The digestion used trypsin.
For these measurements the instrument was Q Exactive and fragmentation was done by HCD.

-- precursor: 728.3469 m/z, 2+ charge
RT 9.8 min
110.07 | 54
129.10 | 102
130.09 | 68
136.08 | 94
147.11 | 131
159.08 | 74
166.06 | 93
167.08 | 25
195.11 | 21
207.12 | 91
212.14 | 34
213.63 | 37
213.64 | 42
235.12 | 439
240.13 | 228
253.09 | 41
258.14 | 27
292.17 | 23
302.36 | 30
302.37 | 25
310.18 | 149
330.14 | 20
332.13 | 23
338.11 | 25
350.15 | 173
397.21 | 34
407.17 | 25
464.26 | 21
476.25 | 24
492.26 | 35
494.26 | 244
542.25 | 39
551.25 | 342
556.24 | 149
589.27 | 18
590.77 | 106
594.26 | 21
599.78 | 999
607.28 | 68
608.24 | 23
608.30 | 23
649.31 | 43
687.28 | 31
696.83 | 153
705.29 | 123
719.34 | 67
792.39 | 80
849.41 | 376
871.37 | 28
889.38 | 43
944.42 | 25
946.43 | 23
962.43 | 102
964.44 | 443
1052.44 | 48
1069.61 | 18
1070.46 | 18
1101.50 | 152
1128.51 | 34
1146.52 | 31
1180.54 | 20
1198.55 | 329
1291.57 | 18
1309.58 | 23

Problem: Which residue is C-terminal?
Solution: Lysine (K).

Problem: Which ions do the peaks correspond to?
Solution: 147.11 [y1 +K] | 310.18 [y2 +Y] | 397.21 [y3 +S] | 494.26 [y4 +P] | 608.30 [y5 +N] | 792.39 [y7 +PS] | 849.41 [y8 +G] | 964.44 [y9 +D] | 1101.50 [y10 +H] | 551.25 [y10^2] | 1198.55 [y11 +P] | 599.78 [y11^2] | 649.31 [y12^2 +V] | 159.08 [b2 +GT] | 258.14 [b3 +V] | 492.26 [b5 +PH] | 607.28 [b6 +D] | 962.43 [b10] | 1146.52 [b12 +PS] | 1309.58 [b13 +Y] | 129.10 [y1-H2O] | 130.09 [y1-NH3] | 292.17 [y2-H2O] | 476.25 [y4-H2O] | 946.43 [y9-H2O] | 542.25 [y10-H2O^2] | 1180.54 [y11-H2O] | 590.77 [y11-H2O^2] | 240.13 [b3-H2O] | 589.27 [b6-H2O] | 944.42 [b10-H2O] | 1128.51 [b12-H2O] | 1291.57 [b13-H2O] | 464.26 [a5] | 719.34 [precursor-H2O^2] | 207.12 [internal PH-CO] | 235.12 [internal PH] | 253.09 [internal HD] | 350.15 [internal PHD] | 407.17 [internal PHDG] | 110.07 [Imm-H] | 136.08 [Imm-Y]

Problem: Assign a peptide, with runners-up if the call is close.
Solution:
#1 GTVPHDGPSNPSYK, confident, 99%

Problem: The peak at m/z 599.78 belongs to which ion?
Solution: The ion at m/z 599.78 is y11^2, corresponding to the last 11 residues (PHDGPSNPSYK), charge 2+.

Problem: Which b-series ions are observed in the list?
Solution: b2, b3, b5, b6, b10, b12 and b13.

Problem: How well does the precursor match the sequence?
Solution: The m/z should be 728.3468 in theory, so the error is +0.2 ppm.